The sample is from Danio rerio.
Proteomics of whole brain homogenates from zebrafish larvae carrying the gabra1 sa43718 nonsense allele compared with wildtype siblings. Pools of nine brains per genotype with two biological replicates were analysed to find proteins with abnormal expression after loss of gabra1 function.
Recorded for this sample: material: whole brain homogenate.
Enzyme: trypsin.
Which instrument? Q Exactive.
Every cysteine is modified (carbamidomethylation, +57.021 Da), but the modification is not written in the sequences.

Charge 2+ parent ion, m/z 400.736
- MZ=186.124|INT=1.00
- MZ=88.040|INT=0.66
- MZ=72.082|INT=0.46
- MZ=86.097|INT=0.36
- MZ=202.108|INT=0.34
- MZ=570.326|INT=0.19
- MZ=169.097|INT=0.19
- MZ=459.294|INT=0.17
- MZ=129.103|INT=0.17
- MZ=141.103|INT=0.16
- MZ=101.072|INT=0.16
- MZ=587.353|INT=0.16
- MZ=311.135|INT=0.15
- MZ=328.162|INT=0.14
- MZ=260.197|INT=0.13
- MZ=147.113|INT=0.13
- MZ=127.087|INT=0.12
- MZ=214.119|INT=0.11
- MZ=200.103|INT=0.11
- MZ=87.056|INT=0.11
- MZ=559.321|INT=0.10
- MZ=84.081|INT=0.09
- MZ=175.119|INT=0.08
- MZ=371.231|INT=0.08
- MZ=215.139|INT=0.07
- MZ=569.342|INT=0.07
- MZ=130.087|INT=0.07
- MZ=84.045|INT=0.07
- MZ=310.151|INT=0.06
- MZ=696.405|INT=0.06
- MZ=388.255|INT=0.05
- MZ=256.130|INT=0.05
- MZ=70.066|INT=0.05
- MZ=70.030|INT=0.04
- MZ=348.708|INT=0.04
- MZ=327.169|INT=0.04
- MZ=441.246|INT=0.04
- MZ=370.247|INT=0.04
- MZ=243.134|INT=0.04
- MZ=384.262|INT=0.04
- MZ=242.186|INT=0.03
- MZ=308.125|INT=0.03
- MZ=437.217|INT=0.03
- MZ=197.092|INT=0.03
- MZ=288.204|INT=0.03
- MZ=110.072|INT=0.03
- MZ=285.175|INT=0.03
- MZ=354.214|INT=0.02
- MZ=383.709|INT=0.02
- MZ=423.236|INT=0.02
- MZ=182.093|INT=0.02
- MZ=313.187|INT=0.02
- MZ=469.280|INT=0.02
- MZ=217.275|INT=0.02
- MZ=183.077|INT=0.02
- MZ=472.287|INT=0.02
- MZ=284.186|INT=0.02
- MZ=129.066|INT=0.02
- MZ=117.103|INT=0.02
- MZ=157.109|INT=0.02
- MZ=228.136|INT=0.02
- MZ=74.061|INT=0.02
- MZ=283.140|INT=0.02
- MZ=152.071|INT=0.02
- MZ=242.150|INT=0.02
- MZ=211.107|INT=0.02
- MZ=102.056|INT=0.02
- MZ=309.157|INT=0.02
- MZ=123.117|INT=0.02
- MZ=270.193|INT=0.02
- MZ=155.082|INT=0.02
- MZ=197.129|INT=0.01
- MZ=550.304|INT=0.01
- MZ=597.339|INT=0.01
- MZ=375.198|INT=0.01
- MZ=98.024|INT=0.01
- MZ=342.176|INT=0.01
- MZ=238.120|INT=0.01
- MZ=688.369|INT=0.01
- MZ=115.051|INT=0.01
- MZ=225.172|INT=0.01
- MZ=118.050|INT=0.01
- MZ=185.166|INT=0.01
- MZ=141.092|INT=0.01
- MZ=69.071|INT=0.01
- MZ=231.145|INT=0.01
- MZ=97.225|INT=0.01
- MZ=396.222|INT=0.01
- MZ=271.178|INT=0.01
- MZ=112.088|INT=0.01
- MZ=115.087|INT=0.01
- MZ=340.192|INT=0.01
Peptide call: NVQAQLK
ID confidence: confident
Molecular formula: C34H61N11O11 | Bonds covered: 5 of 6 | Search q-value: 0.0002 | Precursor neutral mass: 799.457 Da
Peak assignments: {"72.08": "Imm-V", "84.05": "Imm-Q-NH3", "84.08": "Imm-K-NH3", "86.10": "Imm-L/I", "87.06": "a1", "101.07": "Imm-Q", "129.10": "y1-H2O", "130.09": "y1-NH3", "147.11": "y1", "186.12": "a2", "197.09": "b2-NH3", "200.10": "int. QA", "214.12": "b2", "228.14": "int. VQ", "242.15": "int. QL", "242.19": "y2-H2O", "260.20": "y2", "313.19": "int. AQL", "328.16": "int. QAQ", "342.18": "b3", "370.25": "y3-H2O", "371.23": "y3-NH3", "388.26": "y3", "441.25": "int. QAQL", "459.29": "y4", "570.33": "y5-NH3", "587.35": "y5"}